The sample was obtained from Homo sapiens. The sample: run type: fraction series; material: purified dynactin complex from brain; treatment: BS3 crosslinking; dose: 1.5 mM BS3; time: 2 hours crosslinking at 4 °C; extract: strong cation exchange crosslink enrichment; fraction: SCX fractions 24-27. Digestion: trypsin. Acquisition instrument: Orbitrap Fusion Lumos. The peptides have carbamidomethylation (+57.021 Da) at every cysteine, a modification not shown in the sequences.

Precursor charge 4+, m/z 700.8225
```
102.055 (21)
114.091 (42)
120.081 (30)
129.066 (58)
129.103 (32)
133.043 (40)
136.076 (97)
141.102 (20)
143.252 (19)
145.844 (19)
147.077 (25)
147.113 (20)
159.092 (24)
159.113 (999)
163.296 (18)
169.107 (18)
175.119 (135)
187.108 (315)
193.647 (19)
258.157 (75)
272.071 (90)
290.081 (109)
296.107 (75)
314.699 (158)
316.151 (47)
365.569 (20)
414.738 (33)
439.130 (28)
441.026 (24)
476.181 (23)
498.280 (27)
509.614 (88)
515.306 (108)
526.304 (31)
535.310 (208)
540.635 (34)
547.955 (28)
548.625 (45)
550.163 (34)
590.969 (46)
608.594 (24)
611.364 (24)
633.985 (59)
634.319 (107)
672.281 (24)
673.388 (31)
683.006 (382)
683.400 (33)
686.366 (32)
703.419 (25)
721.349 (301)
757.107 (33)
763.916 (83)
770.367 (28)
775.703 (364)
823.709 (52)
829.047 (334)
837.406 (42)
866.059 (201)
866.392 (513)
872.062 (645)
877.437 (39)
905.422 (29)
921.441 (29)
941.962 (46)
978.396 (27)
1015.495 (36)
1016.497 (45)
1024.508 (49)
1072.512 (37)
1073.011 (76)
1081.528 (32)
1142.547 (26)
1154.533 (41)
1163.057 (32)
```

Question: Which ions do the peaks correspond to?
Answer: 175.119 = y1 +R | 515.306 = y4 +PSR | 258.157 = y4 2+ | 314.699 = y5 2+ +L | 414.738 = y7 2+ +AE | 535.310 = y9 2+ +QI | 763.916 = y12 2+ +RWD | 509.614 = y12 3+ | 547.955 = y13 3+ +D | 590.969 = y14 3+ +E | 633.985 = y15 3+ +E | 683.006 = y16 3+ +F | 1081.528 = y17 2+ +D | 721.349 = y17 3+ | 1163.057 = y18 2+ +Y | 775.703 = y18 3+ | 829.047 = y19 3+ +C | 872.062 = y20 3+ +E | 187.108 = b2 +SV | 316.151 = b3 +E | 476.181 = b4 +C | 498.280 = y4-NH3 | 611.364 = y5-NH3 | 526.304 = y9-H2O 2+ | 877.437 = y14-NH3 2+ | 941.962 = y15-NH3 2+ | 1015.495 = y16-NH3 2+ | 1072.512 = y17-H2O 2+ | 1073.011 = y17-NH3 2+ | 1154.533 = y18-NH3 2+ | 978.396 = b15-NH3 2+ | 159.113 = a2 | 272.071 = EC-H2O internal | 290.081 = EC internal | 439.130 = CYD internal | 102.055 = immonium E | 120.081 = immonium F | 133.043 = immonium C(cam) | 136.076 = immonium Y | 159.092 = immonium W | 634.319 = y15 3+ 13C

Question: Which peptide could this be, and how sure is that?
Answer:
* SVECYDFEEDRWDQIAELPSRR (confident, 99%)

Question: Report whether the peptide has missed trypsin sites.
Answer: Yes: after R11 and R21 (2 in all).

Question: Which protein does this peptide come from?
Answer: Kelch-like protein 3 (KLHL3, Q9UH77), residues 316 to 337.

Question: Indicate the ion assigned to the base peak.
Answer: Identity of m/z 159.113: a2 - the first 2 residues (SV), charge 1+, minus CO.